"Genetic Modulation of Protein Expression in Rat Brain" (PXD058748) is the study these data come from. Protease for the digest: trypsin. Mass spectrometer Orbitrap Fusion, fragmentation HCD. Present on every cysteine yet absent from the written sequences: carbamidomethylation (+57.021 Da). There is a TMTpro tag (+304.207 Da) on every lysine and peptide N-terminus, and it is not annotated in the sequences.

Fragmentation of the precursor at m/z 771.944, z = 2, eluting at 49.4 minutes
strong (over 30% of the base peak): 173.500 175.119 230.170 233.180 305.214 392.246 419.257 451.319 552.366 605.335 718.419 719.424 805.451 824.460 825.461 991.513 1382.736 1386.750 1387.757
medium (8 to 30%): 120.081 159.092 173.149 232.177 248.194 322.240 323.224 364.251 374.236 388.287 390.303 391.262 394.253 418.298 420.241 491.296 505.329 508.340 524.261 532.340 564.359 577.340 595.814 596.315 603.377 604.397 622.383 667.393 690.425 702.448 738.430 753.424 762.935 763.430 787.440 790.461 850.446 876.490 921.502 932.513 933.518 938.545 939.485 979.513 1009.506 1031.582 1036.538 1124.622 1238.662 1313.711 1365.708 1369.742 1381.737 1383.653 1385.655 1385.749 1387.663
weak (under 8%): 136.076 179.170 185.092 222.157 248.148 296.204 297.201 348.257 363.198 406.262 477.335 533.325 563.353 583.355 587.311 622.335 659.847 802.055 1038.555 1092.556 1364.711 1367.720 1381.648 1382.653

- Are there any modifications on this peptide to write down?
  None.

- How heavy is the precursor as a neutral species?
  By the relation M = (m/z − 1.00728) × 2, M is 1541.873 Da.

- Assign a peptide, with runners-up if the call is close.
  NWLSADTK - 0.99

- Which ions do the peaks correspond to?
  b1 at 419.257, tag ion at 305.214, y1 at 451.319, y2 at 552.366, b2 at 605.335, y5 at 825.461, b3 at 718.419, b6 at 991.513, b4 at 805.451, y4 at 738.430, a2 at 577.340, y3 at 667.393, y6 at 938.545, p-NH3++ at 763.430, immonium W at 159.092, b5 at 876.490, y7 at 1124.622, a1 at 391.262, a3 at 690.425, b4-H2O at 787.440, p-H2O++ at 762.935, b7 at 1092.556